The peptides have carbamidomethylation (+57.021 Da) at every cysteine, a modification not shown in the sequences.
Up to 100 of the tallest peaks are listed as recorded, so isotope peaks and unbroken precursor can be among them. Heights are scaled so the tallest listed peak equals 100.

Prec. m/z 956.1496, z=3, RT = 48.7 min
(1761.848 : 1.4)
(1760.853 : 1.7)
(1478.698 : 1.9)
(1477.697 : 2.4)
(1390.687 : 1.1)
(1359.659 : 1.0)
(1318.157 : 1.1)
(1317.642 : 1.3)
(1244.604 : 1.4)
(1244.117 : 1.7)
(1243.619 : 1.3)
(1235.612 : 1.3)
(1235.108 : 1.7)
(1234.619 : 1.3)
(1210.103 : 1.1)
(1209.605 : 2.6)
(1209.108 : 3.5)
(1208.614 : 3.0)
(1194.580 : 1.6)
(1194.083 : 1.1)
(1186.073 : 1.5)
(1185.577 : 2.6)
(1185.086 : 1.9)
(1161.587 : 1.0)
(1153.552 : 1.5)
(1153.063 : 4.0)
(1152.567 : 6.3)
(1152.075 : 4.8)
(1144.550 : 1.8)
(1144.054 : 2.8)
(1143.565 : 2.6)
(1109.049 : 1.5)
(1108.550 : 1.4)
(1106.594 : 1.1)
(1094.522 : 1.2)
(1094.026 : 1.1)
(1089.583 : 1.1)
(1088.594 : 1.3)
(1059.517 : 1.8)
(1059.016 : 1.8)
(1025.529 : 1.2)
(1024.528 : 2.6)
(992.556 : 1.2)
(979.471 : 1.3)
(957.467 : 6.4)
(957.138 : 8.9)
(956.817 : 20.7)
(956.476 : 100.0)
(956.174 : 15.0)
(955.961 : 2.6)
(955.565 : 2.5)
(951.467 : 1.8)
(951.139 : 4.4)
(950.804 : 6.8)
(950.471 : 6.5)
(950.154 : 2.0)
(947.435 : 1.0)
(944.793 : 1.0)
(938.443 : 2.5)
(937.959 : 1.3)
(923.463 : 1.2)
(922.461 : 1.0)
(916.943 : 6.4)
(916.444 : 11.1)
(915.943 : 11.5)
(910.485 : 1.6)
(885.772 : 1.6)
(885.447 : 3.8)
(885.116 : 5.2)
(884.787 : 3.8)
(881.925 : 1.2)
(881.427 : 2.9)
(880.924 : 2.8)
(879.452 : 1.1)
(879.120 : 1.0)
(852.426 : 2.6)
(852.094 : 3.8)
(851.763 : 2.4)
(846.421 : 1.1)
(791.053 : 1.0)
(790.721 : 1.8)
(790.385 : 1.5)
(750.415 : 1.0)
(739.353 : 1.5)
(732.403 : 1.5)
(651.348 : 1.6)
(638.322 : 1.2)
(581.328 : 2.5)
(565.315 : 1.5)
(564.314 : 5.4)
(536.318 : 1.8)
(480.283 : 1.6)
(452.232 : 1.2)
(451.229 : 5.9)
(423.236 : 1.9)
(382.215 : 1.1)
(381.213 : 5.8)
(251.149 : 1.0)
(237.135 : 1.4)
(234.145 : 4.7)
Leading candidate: VDVHLSVNKNPSVSDNHNTEVTVFSK
Estimated probability: 99%
Modified residues: none
Monoisotopic mass: 2865.4257 Da
Precursor error: +0.4 ppm
Bonds covered: 19 of 25
Source protein: Ribosomal protein rpS22, plastidal (rps22, D8LG85)
Residues: 103-128
Stretches of unproven order: V1-D2, N8-K9, P11-V13, T19-E20, S25-K26
Annotated peaks: p-17^3+i (950.804), p-17^3 (950.471), y21^2+i (1152.567), b4 (451.229), y3 (381.213), b5 (564.314), y24^3+i (885.116), y21^2 (1152.075), y2 (234.145), p-17^3+2i (951.139), y21^2+2i (1153.063), y23^3+i (852.094), y24^3 (884.787), y24^3+2i (885.447), y22^2+i (1209.108), y22^2 (1208.614), y16^2+i (881.427), y16^2 (880.924), b21^2 (1143.565), y22^2+2i (1209.605), y23^3+2i (852.426), y9 (1024.528), y5 (581.328), y13 (1477.697), y23^3 (851.763), p-18^3 (950.154), a4 (423.236), b22-18^2 (1185.086), y13+i (1478.698), p-17^3+3i (951.467), a5 (536.318), y19^2 (1059.016), y19^2+i (1059.517), b23^2+i (1244.117), y16 (1760.853), y8 (910.485), b6 (651.348), b22^2+i (1194.580), y4 (480.283), b7-18 (732.403), b5+i (565.315), y20^2+i (1109.049), y13^2 (739.353), y16+i (1761.848), int VH (237.135), y20^2 (1108.550), y17^2 (937.959), b23^2 (1243.619), b10-18 (1088.594), b23-18^2 (1234.619), y24-18^2 (1317.642), b4+i (452.232), b20^2+i (1094.522), y11^2 (638.322), b9 (992.556), y9+i (1025.529), y16^2+2i (881.925), b10 (1106.594), b20^2 (1094.026), b22^2 (1194.083), y12 (1390.687), y3+i (382.215), b10-17 (1089.583), y22^2+3i (1210.103), int HL (251.149), y10 (1161.587), b7 (750.415)

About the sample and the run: Origin (species): Ectocarpus siliculosus. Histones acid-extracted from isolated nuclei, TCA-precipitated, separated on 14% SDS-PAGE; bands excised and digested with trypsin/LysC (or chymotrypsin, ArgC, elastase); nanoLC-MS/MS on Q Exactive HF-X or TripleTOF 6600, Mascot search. Conditions of this sample: strain: Ec32; material: histones from isolated nuclei; extract: acid-extracted histones, SDS-PAGE gel band, protease digest. Proteins were proteolysed with trypsin. Recorded with HCD fragmentation (instrument: Q Exactive HF-X).